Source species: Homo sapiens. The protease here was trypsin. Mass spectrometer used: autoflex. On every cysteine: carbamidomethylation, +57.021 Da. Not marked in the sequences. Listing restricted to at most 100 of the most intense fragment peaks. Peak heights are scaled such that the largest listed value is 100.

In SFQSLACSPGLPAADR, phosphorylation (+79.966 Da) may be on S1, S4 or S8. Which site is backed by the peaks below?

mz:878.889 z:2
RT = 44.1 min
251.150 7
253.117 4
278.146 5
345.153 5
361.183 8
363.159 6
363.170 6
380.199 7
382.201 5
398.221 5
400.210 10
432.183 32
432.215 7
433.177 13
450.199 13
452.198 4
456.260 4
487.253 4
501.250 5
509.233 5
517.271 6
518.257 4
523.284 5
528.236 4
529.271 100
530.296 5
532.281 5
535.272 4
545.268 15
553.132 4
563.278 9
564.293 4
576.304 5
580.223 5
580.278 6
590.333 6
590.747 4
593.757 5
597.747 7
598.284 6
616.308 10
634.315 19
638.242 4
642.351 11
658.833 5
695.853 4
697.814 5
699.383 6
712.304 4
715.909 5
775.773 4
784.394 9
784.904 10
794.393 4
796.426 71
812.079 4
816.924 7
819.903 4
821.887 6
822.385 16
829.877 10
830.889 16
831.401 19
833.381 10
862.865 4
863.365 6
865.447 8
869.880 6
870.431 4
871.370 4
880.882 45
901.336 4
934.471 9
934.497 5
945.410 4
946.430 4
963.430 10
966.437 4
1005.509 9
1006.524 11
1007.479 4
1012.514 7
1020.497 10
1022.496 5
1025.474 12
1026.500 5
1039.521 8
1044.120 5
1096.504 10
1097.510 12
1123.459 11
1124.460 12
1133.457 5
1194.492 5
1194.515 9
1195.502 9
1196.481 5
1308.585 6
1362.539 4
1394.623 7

Modification at S8 explains b4+ at 450.199, b6+ at 634.315 and y10+ at 1123.459; modification at S4 does not. Agreement with b4+ at 450.199, b6+ at 634.315 and y10+ at 1123.459 is found for S8 but not for S1. S8 is the site: SFQSLACS[Phospho]PGLPAADR.

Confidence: 0.99
Ions assigned: 529.271 is y5+; 796.426 is y8+; 432.183 is b4-H2O+; 634.315 is b6+; 545.268 is b5-H2O+; 450.199 is b4+; 433.177 is b4-NH3+; 1124.460 is y10+ M+1; 1097.510 is y11-H3PO4+ M+1; 1025.474 is y10-H3PO4+; 1123.459 is y10+; 642.351 is y6+; 616.308 is b6-H2O+; 963.430 is y9+; 1096.504 is y11-H3PO4+; 563.278 is b5+; 361.183 is y3+; 865.447 is y9-H3PO4+; 432.215 is y4+; 1394.623 is y13+; 597.747 is y11++; 363.170 is b3+; 869.880 is precursor-H2O++; 863.365 is b8-H3PO4+; 699.383 is y7+; 1194.492 is y11+; 345.153 is b3-H2O+; 697.814 is y13++; 945.410 is y9-H2O+